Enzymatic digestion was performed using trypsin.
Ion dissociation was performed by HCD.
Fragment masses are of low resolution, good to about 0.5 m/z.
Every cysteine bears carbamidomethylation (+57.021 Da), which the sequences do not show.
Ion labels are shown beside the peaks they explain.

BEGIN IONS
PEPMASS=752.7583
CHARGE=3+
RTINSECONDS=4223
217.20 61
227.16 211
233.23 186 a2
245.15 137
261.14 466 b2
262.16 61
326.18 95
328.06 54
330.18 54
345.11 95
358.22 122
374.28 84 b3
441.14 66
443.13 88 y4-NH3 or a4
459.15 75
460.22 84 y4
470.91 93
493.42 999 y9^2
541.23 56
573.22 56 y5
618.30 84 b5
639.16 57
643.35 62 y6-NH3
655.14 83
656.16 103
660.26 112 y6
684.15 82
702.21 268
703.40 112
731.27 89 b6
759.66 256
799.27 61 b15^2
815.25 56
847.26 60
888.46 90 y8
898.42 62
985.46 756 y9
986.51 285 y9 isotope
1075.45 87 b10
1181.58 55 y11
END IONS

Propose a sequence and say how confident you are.
* LFIPFITAGDPVPEVSIELAK, near certain, 99%